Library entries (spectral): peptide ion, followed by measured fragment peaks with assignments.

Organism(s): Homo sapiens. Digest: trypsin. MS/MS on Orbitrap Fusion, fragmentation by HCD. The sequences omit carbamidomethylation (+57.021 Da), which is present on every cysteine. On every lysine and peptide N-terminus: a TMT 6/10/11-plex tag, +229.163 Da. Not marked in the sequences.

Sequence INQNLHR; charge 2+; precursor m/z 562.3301
1. 102.055 / 0.03
2. 110.071 / 0.38 imm. H
3. 112.087 / 0.05 imm. R-NH3
4. 116.070 / 0.03
5. 156.076 / 0.04
6. 157.108 / 0.05 y1-H2O
7. 158.092 / 0.12 y1-NH3
8. 158.136 / 0.03
9. 160.962 / 0.03
10. 173.150 / 0.03
11. 173.453 / 0.09
12. 173.462 / 0.18
13. 175.110 / 0.04
14. 175.119 / 0.97 y1
15. 176.160 / 0.03
16. 229.166 / 0.04
17. 230.170 / 0.57 cleaved tag
18. 248.180 / 0.15
19. 251.150 / 0.04 internal LH
20. 252.145 / 0.11
21. 252.291 / 0.03
22. 276.167 / 0.05
23. 277.140 / 0.03
24. 278.124 / 0.03
25. 295.150 / 0.15 y2-NH3
26. 312.177 / 0.12 y2
27. 312.401 / 0.03
28. 315.259 / 0.16 a1
29. 331.218 / 0.03
30. 343.254 / 0.18 b1
31. 350.202 / 0.03
32. 353.196 / 0.03
33. 376.275 / 0.07
34. 397.643 / 0.03
35. 405.717 / 0.03
36. 408.234 / 0.03 y3-NH3
37. 425.262 / 0.04 y3
38. 444.303 / 0.06
39. 452.765 / 0.06
40. 457.297 / 0.10 b2
41. 461.277 / 0.03
42. 474.325 / 0.03
43. 475.274 / 0.12 b6++
44. 483.786 / 0.07
45. 484.281 / 0.06
46. 487.272 / 0.04
47. 505.253 / 0.04
48. 508.318 / 0.07
49. 521.307 / 0.04
50. 522.281 / 0.06 y4-NH3
51. 529.318 / 0.04
52. 529.826 / 0.22
53. 532.313 / 0.34
54. 539.303 / 0.04 y4
55. 540.338 / 0.04
56. 542.535 / 0.04
57. 545.306 / 0.04
58. 553.326 / 0.22 p-H2O++
59. 553.818 / 0.87 p-NH3++
60. 576.855 / 0.03
61. 585.358 / 0.11 b3
62. 602.383 / 0.03
63. 607.294 / 0.04
64. 619.362 / 0.04
65. 631.002 / 0.03
66. 650.334 / 0.04 y5-NH3
67. 667.363 / 0.07 y5
68. 671.404 / 0.07 a4
69. 678.790 / 0.03
70. 698.018 / 0.03
71. 699.399 / 0.60 b4
72. 703.982 / 0.03
73. 706.396 / 0.03
74. 712.295 / 0.03
75. 712.368 / 0.03
76. 716.428 / 0.04
77. 745.985 / 0.03
78. 754.423 / 0.07
79. 764.380 / 0.06 y6-NH3
80. 781.407 / 0.44 y6
81. 784.489 / 0.21 a5
82. 790.315 / 0.03
83. 811.484 / 0.04
84. 812.484 / 0.74 b5
85. 875.331 / 0.03
86. 894.494 / 0.23
87. 904.526 / 0.03
88. 921.547 / 0.13 a6
89. 925.914 / 0.03
90. 932.515 / 0.03 b6-NH3
91. 948.501 / 0.07
92. 949.543 / 0.43 b6
93. 950.379 / 0.03
94. 951.513 / 0.11
95. 965.528 / 0.51
96. 966.528 / 1.00
97. 968.537 / 0.81
98. 969.537 / 0.88
99. 1073.718 / 0.03
100. 1134.731 / 0.03
Posterior probability: 99%

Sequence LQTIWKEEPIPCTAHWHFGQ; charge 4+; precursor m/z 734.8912
1. 102.055 / 0.04 imm. E
2. 110.071 / 0.14 imm. H
3. 115.087 / 0.03
4. 120.081 / 0.11 imm. F
5. 147.076 / 0.13 y1
6. 159.092 / 0.12 imm. W
7. 170.044 / 0.03
8. 173.454 / 0.09
9. 173.464 / 0.05
10. 175.119 / 0.03
11. 183.149 / 0.08
12. 187.071 / 0.04 y2-NH3
13. 204.098 / 0.11 y2
14. 230.096 / 0.05 internal PC-CO
15. 230.170 / 0.13 cleaved tag
16. 248.180 / 0.04
17. 258.091 / 0.06 internal PC
18. 274.187 / 0.19
19. 277.678 / 0.05
20. 285.134 / 0.04 internal HF
21. 286.684 / 0.03
22. 320.223 / 0.03
23. 324.145 / 0.08 internal HW
24. 329.228 / 0.04
25. 334.220 / 0.03
26. 337.196 / 0.04
27. 343.225 / 0.05
28. 343.254 / 0.09 b1
29. 351.166 / 0.05 y3
30. 359.137 / 0.03 internal PCT
31. 376.276 / 0.05
32. 431.692 / 0.03
33. 442.322 / 0.05
34. 445.690 / 0.04
35. 471.217 / 0.04 internal WHF
36. 471.312 / 0.08 b2
37. 487.307 / 0.04 internal KE
38. 488.225 / 0.11 y4
39. 490.320 / 0.03
40. 519.223 / 0.02
41. 528.645 / 0.03
42. 539.239 / 0.05
43. 544.341 / 0.05 internal WK
44. 547.736 / 0.03
45. 550.367 / 0.04
46. 554.350 / 0.06 b3-H2O
47. 567.234 / 0.08 internal PCTAH
48. 572.361 / 0.32 b3
49. 589.392 / 0.04
50. 612.260 / 0.03 y10-NH3++
51. 614.896 / 0.21 b6++
52. 616.350 / 0.08 internal KEE
53. 620.770 / 0.24 y10++
54. 665.420 / 0.04
55. 673.388 / 0.12 internal WKE
56. 674.305 / 0.12 y5
57. 678.914 / 0.03
58. 679.416 / 0.26 b7++
59. 685.446 / 0.22 b4
60. 725.322 / 0.04
61. 729.940 / 0.15
62. 743.436 / 0.08
63. 743.938 / 1.00 b8++
64. 745.751 / 0.03
65. 746.084 / 0.05
66. 753.315 / 0.14 internal PCTAHW
67. 755.082 / 0.05 b15+++
68. 774.435 / 0.06
69. 792.464 / 0.32 b9++
70. 802.431 / 0.24 internal WKEE
71. 807.775 / 0.03
72. 809.442 / 0.03
73. 811.366 / 0.12 y6
74. 817.110 / 0.04 b16+++
75. 835.009 / 0.26
76. 848.510 / 0.06
77. 849.006 / 0.69 b10++
78. 853.467 / 0.05
79. 862.375 / 0.05
80. 862.797 / 0.06 b17+++
81. 871.527 / 0.03 b5
82. 882.403 / 0.08 y7
83. 890.374 / 0.14
84. 908.010 / 0.03
85. 908.508 / 0.04
86. 922.529 / 0.03
87. 930.828 / 0.04 b19+++
88. 965.022 / 0.17
89. 965.522 / 0.23
90. 983.451 / 0.10 y8
91. 1024.053 / 0.03
92. 1028.073 / 0.03 b13++
93. 1037.443 / 0.05
94. 1063.590 / 0.09 b14++
95. 1094.465 / 0.04
96. 1132.126 / 0.03 b15++
97. 1143.480 / 0.07 y9
98. 1222.521 / 0.03 y10-H2O
99. 1223.514 / 0.05 y10-NH3
100. 1240.532 / 0.44 y10
Posterior probability: 99%

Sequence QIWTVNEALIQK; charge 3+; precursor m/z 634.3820
1. 101.071 / 0.04 imm. Q
2. 102.055 / 0.05 imm. E
3. 110.071 / 0.03
4. 120.081 / 0.14
5. 136.076 / 0.07
6. 169.133 / 0.03
7. 173.459 / 0.23
8. 175.053 / 0.02
9. 175.119 / 0.04
10. 197.128 / 0.03
11. 199.180 / 0.04
12. 201.123 / 0.02 internal TV
13. 214.119 / 0.08 internal VN
14. 216.097 / 0.03 internal NE-CO
15. 226.082 / 0.09 internal NE-H2O
16. 230.170 / 0.21 cleaved tag
17. 243.666 / 0.03
18. 244.093 / 0.25 internal NE
19. 244.157 / 0.03 y2-NH3++
20. 246.091 / 0.03
21. 248.180 / 0.04
22. 252.671 / 0.03 y2++
23. 258.108 / 0.02
24. 309.213 / 0.05 y3++
25. 315.130 / 0.08 internal NEA
26. 315.165 / 0.05 internal TVN
27. 343.161 / 0.04 internal VNE
28. 343.253 / 0.02
29. 358.228 / 0.06 b1
30. 370.718 / 0.04
31. 375.273 / 0.03
32. 376.276 / 0.68 y1
33. 379.723 / 0.03
34. 420.253 / 0.15
35. 433.226 / 0.02
36. 440.804 / 0.13
37. 443.319 / 0.02 a2
38. 447.312 / 0.02
39. 471.313 / 0.18 b2
40. 477.274 / 0.03
41. 486.282 / 0.05
42. 486.320 / 0.05 y2-H2O
43. 487.308 / 0.19 y2-NH3
44. 489.360 / 0.15
45. 497.747 / 0.05
46. 503.332 / 0.04
47. 504.335 / 1.00 y2
48. 523.344 / 0.05
49. 542.290 / 0.03
50. 550.801 / 0.37
51. 574.323 / 0.09
52. 577.807 / 0.02
53. 591.335 / 0.03
54. 593.319 / 0.03
55. 598.357 / 0.02
56. 611.377 / 0.05
57. 616.417 / 0.03
58. 617.419 / 0.72 y3
59. 629.377 / 0.04
60. 636.427 / 0.04
61. 649.862 / 0.02
62. 653.346 / 0.02
63. 657.393 / 0.29 b3
64. 667.902 / 0.02
65. 688.458 / 0.08
66. 702.903 / 0.05
67. 714.409 / 0.02
68. 716.397 / 0.02
69. 730.505 / 0.29 y4
70. 732.421 / 0.07
71. 737.386 / 0.06
72. 740.431 / 0.19 b4-H2O
73. 751.456 / 0.03
74. 752.447 / 0.02
75. 758.441 / 0.50 b4
76. 771.371 / 0.03
77. 771.897 / 0.06
78. 778.406 / 0.12
79. 800.963 / 0.13
80. 801.541 / 0.10 y5
81. 829.515 / 0.03 a5
82. 831.480 / 0.02
83. 839.503 / 0.11 b5-H2O
84. 845.438 / 0.02
85. 857.509 / 0.48 b5
86. 865.443 / 0.05
87. 872.500 / 0.04
88. 873.010 / 0.06
89. 893.438 / 0.04
90. 930.586 / 0.03 y6
91. 971.552 / 0.17 b6
92. 994.489 / 0.09
93. 1006.535 / 0.04
94. 1021.521 / 0.04
95. 1044.629 / 0.04 y7
96. 1077.558 / 0.03
97. 1100.594 / 0.14 b7
98. 1154.600 / 0.05 b8-NH3
99. 1171.631 / 0.28 b8
100. 1284.716 / 0.08 b9
Posterior probability: 99%

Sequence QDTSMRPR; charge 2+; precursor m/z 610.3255
1. 112.087 / 0.01 imm. R-NH3
2. 149.044 / 0.02
3. 157.108 / 0.02 y1-H2O
4. 167.055 / 0.07
5. 173.149 / 0.01
6. 173.452 / 0.02
7. 173.461 / 0.06
8. 175.119 / 0.04 y1
9. 212.139 / 0.02
10. 221.084 / 0.06
11. 230.170 / 0.10 cleaved tag
12. 239.095 / 0.18
13. 240.094 / 0.01
14. 255.145 / 0.03 y2-NH3
15. 272.172 / 0.10 y2
16. 276.166 / 0.01
17. 285.009 / 0.12
18. 286.009 / 0.01
19. 299.061 / 0.19
20. 303.020 / 0.02
21. 317.202 / 0.01
22. 326.182 / 0.02
23. 330.234 / 0.03 a1
24. 344.977 / 0.03
25. 355.070 / 0.70
26. 358.228 / 0.06 b1
27. 373.080 / 0.06
28. 374.199 / 0.02 y6++
29. 400.983 / 0.01
30. 415.037 / 0.07
31. 418.995 / 0.08
32. 473.256 / 0.26 b2
33. 474.743 / 0.05 b6++
34. 483.747 / 0.03
35. 489.055 / 0.02
36. 510.263 / 0.01
37. 523.267 / 0.03 b7++
38. 531.774 / 0.04
39. 532.274 / 0.70
40. 558.297 / 0.01
41. 571.305 / 0.04
42. 574.304 / 0.02 b3
43. 579.805 / 0.05
44. 580.308 / 0.38
45. 581.301 / 0.04
46. 587.309 / 0.01
47. 588.313 / 0.11
48. 588.989 / 0.01
49. 589.315 / 0.40
50. 589.657 / 0.02
51. 591.292 / 0.04
52. 592.313 / 0.04
53. 592.808 / 0.06
54. 593.799 / 0.01
55. 595.322 / 0.02
56. 600.819 / 0.01
57. 601.319 / 0.48 p-H2O++
58. 601.815 / 1.00 p-NH3++
59. 643.328 / 0.01 b4-H2O
60. 661.335 / 0.04 b4
61. 687.361 / 0.02
62. 705.370 / 0.02
63. 729.384 / 0.02 y6-H2O
64. 730.371 / 0.03 y6-NH3
65. 738.371 / 0.02
66. 747.395 / 0.17 y6
67. 764.383 / 0.01 a5
68. 792.377 / 0.04 b5
69. 802.388 / 0.01
70. 809.401 / 0.02
71. 845.393 / 0.03 y7-NH3
72. 860.413 / 0.01
73. 862.419 / 0.05 y7
74. 878.427 / 0.03
75. 903.453 / 0.01
76. 904.430 / 0.01
77. 906.464 / 0.04
78. 907.425 / 0.02
79. 908.424 / 0.03
80. 931.454 / 0.05 b6-NH3
81. 948.478 / 0.06 b6
82. 973.455 / 0.02
83. 990.479 / 0.02
84. 991.469 / 0.02
85. 1002.489 / 0.03
86. 1003.489 / 0.03
87. 1005.487 / 0.02
88. 1019.483 / 0.01
89. 1020.491 / 0.02
90. 1022.501 / 0.02
91. 1028.478 / 0.02
92. 1044.495 / 0.03
93. 1045.496 / 0.05
94. 1046.503 / 0.07
95. 1049.487 / 0.01
96. 1061.515 / 0.04
97. 1062.514 / 0.12
98. 1063.515 / 0.14
99. 1064.522 / 0.14
100. 1066.511 / 0.07
Posterior probability: 99%